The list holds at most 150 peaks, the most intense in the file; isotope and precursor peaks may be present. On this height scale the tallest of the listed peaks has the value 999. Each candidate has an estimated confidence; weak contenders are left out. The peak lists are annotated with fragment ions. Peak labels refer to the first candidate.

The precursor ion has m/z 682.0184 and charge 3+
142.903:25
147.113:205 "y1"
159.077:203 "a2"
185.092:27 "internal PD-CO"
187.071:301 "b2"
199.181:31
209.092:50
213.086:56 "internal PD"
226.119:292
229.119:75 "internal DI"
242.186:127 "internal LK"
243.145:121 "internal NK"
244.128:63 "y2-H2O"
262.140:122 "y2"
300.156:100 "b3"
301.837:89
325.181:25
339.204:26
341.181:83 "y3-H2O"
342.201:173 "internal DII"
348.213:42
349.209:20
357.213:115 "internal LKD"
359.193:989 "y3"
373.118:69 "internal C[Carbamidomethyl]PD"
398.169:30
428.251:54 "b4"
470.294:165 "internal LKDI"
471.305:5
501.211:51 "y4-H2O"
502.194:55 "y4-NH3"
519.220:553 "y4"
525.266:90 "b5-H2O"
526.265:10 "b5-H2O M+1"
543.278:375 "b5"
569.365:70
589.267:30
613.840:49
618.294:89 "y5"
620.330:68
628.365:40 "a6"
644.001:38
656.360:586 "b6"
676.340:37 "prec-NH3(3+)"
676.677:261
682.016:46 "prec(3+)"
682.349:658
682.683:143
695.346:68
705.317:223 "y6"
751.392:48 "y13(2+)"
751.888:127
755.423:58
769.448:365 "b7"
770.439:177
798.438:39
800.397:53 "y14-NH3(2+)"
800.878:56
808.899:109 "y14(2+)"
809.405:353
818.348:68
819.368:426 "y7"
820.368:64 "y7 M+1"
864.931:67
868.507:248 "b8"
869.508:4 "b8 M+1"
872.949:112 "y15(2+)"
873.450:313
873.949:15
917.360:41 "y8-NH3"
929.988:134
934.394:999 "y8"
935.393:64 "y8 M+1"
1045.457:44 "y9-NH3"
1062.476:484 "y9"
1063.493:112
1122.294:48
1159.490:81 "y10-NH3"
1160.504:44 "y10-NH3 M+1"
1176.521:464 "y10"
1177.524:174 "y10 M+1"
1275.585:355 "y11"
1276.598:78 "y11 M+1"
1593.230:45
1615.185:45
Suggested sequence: DALKDIIVNKDNSVC[Carbamidomethyl]PDK
Match confidence: 0.99
Mods: carbamidomethylation on C15 | Precursor error: +1.3 ppm | Explained intensity: 72% | Bonds covered: 16 of 17 | From protein: Pyrroloquinoline quinone-dependent pyranose dehydrogenase beta-propeller domain-containing protein (SMACR_09305, A0A8S8ZWW0) | Taxon: Sordaria macrospora | Observed mass: 2043.033 Da | Order not fixed by the main ion series: D1-A2

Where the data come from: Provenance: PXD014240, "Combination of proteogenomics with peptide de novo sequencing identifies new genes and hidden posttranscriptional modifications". organism=Sordaria macrospora. Recorded for this sample: strain: R19027 (wild type); genotype: wild type; genome: PRJNA391581; material: mycelium; time: 7 days; medium: BMM liquid medium; method: trypsin digestion, pH 8. The protease here was trypsin.